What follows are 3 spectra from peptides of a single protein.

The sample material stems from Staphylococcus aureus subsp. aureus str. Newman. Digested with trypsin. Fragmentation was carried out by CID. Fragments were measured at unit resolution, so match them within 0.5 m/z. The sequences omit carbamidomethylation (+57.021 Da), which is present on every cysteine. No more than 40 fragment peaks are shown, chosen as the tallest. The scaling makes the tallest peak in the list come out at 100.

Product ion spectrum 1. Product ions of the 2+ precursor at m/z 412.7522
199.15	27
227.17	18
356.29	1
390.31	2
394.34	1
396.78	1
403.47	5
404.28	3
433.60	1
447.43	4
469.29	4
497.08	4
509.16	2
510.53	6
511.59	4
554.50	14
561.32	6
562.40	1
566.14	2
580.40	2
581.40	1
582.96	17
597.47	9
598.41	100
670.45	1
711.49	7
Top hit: LIENSIK(+8.01), probability 99%
Fragment assignments:
199.15 → a2
227.17 → b2
356.29 → b3
469.29 → y4
580.40 → y5-H2O
598.41 → y5
670.45 → b6
711.49 → y6

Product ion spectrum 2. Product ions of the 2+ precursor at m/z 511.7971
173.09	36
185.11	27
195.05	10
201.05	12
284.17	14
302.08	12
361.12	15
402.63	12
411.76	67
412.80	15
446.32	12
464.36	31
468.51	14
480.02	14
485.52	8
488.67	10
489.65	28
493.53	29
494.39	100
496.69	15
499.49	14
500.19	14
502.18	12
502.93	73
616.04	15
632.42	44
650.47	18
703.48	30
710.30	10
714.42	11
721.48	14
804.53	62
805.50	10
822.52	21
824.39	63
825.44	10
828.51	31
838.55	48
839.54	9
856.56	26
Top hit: SITAGELR(+10.01)R(+10.01), probability 99%
Fragment assignments:
173.09 → a2
185.11 → y1
201.05 → b2
284.17 → b3-H2O
302.08 → b3
411.76 → y7++
446.32 → y3-H2O
464.36 → y3
468.51 → y8++
502.93 → p-H2O++
650.47 → y5
703.48 → y6-H2O
721.48 → y6
822.52 → y7
838.55 → b8
839.54 → b8 isotope

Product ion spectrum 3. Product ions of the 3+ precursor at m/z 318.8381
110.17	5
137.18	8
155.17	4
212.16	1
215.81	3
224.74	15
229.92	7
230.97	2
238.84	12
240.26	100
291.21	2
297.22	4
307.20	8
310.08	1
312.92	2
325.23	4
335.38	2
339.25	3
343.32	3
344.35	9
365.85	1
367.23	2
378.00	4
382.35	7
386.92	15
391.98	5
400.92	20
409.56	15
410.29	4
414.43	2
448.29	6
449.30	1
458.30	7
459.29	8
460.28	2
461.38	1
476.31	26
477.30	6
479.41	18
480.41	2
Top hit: HSNHPGGIK(+8.01), probability 99%
Fragment assignments:
137.18 → y1-H2O
155.17 → y1
238.84 → b4++
240.26 → y5++
325.23 → y3
339.25 → b3
344.35 → b7++
382.35 → y4
400.92 → b8++
409.56 → y8++
458.30 → b4-H2O
459.29 → b4-NH3
460.28 → b4-NH3 isotope
476.31 → b4
477.30 → b4 isotope
479.41 → y5
480.41 → y5 isotope

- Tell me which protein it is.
  Large ribosomal subunit protein uL13 (rplM, A6QJ60).

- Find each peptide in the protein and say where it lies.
  HSNHPGGIK (78-86), SITAGELRR (87-95), LIENSIK (101-107).

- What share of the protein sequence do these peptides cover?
  17% of the sequence (25 out of 145 residues).